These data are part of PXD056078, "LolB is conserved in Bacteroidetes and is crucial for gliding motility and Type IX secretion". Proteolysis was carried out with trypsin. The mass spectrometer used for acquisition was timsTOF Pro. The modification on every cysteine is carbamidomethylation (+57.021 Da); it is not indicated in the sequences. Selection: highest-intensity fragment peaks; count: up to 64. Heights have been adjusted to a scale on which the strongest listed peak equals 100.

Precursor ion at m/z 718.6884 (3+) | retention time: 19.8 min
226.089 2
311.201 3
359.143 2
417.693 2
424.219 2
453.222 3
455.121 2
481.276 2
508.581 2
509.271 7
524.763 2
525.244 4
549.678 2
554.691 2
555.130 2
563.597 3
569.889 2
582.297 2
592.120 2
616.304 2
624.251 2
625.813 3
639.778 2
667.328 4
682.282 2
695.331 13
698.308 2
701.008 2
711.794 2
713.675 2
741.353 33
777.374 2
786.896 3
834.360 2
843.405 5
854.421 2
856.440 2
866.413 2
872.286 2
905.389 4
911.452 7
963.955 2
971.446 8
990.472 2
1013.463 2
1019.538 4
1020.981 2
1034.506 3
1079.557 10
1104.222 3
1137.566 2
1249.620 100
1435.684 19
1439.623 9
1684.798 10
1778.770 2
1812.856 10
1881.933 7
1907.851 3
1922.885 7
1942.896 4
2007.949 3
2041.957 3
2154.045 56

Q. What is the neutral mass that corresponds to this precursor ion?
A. 2153.043 Da. Working: subtract the proton mass 1.00728 from the m/z, then multiply by 3.

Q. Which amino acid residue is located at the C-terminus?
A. The residue is lysine (K).

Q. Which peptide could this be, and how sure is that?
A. IVEQGTHEELIAHN(+0.98)GTYNK
Estimated confidence: 0.90

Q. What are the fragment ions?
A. {"y7++": 417.693, "y3": 424.219, "b5-H2O": 509.271, "y5": 582.297, "y12++": 695.331, "b14++": 786.896, "y7": 834.360, "y17++": 971.446, "y18++": 1020.981, "b11": 1249.620, "y15": 1684.798, "y16": 1812.856, "b18": 2007.949, "parent": 2154.045}

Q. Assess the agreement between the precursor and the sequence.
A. Calculated m/z 718.6869 implies an error of +2.1 ppm.

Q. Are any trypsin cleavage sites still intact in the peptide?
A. No missed cleavages.

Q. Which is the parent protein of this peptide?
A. ATP-binding cassette, subfamily B, MsbA (SAMN05444388_10396, A0A1M5KJ47), residues 582 to 600.

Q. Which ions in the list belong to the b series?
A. b11, b14 and b18.